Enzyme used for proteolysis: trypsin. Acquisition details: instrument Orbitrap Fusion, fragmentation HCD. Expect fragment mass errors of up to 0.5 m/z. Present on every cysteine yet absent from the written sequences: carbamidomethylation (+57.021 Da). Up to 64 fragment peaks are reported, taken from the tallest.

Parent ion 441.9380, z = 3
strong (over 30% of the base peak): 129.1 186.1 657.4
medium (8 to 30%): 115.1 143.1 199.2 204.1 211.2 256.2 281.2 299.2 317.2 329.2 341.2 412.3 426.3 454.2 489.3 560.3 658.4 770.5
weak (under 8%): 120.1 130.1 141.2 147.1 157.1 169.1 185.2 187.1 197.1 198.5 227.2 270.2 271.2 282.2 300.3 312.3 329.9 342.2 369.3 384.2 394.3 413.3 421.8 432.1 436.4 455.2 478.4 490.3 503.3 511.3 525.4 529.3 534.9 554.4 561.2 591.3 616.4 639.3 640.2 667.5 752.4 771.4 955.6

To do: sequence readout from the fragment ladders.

A precursor at m/z 441.9380 with charge 3+ means a neutral mass of 1322.792 Da.

y ladder as read from the C-terminus, with water plus a proton (19.018) as the base:
y1 147.1: +128.1 = K/Q
y2 204.1: +57.0 = G
y3 317.2: +113.1 = L/I
y5 489.3: +172.1 = possibly A + T, or D + G (order not shown)
y6 560.3: +71.0 = A
y7 657.4: +97.1 = P
y8 770.5: +113.1 = L/I
y10 955.6: +185.1 = possibly A + N, or G + K/Q (order not shown)
MH+ - last y ion: 368.2 = a gap of unknown composition

b series, read from the N-terminus, beginning at a proton (1.007):
b2 143.1: +142.1 = perhaps A + A
b3 256.2: +113.1 = L/I
b4 369.3: +113.1 = L/I
b5 426.3: +57.0 = G
b6 554.4: +128.1 = K/Q
b7 667.5: +113.1 = L/I

What the steps support is (142.1 Da)LLG(K/Q)LPA(172.1 Da)LG(K/Q); they leave the rest open. L is written for L/I.

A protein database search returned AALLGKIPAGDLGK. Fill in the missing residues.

142.1 Da is AA, whose residues add up to 142.074.
172.1 Da is GD, whose residues add up to 172.048.
The whole peptide comes to 1322.792 Da, against 1322.792 measured.

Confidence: 99%
Marked peaks: 115.1 [a2] | 129.1 [y1-H2O] | 143.1 [b2] | 147.1 [y1] | 186.1 [y2-H2O] | 204.1 [y2] | 256.2 [b3] | 299.2 [y3-H2O] | 317.2 [y3] | 329.2 [y7²⁺] | 341.2 [a4] | 369.3 [b4] | 426.3 [b5] | 478.4 [y10²⁺] | 489.3 [y5] | 490.3 [y5+i] | 534.9 [y11²⁺] | 554.4 [b6] | 560.3 [y6] | 561.2 [y6+i] | 591.3 [y12²⁺] | 657.4 [y7] | 658.4 [y7+i] | 667.5 [b7] | 752.4 [y8-H2O] | 770.5 [y8] | 771.4 [y8+i] | 955.6 [y10]